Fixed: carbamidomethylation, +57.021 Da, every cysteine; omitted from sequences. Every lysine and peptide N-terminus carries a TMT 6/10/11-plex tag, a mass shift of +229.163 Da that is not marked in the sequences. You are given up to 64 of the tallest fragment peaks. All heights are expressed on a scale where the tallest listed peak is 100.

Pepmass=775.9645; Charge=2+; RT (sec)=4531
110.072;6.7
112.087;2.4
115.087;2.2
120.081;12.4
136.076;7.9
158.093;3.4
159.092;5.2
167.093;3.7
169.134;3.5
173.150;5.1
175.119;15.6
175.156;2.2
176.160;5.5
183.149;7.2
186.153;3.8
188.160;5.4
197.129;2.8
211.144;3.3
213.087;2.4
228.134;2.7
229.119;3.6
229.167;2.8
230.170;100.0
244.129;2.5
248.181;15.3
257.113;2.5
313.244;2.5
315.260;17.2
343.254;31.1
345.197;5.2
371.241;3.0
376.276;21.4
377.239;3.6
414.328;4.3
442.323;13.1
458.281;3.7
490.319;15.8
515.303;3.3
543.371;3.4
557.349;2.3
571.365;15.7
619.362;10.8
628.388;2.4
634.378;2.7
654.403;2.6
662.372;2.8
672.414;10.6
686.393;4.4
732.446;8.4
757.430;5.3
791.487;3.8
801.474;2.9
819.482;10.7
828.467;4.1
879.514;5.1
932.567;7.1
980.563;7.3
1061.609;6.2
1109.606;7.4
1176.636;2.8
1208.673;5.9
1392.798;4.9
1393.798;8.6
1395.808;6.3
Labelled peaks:
imm. F	120.08
int. VE	229.12
tag ion	230.17
a1	315.26
b1	343.25
y1	376.28
a2	414.33
b2	442.32
y2	490.32
a3	543.37
b3	571.37
y3	619.36
b4-18	654.40
b4	672.41
y4	732.45
a5	791.49
b5-18	801.47
b5	819.48
y5	879.51
b6	932.57
y6	980.56
b7	1061.61
y7	1109.61
y8	1208.67
Top hit: LVETFLENK
Reliability: 99%
PTMs: only the fixed ones
Calculated mass: 1549.9121 Da
Backbone bonds with an ion: 8 of 8
Measured neutral mass: 1549.914 Da

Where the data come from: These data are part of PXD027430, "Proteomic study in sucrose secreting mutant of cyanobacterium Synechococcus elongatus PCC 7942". The analysed material came from Synechococcus elongatus PCC 7942 = FACHB-805. Recorded for this sample: strain: PCC 7942. The proteins had been digested by trypsin. The instrument was Q Exactive HF.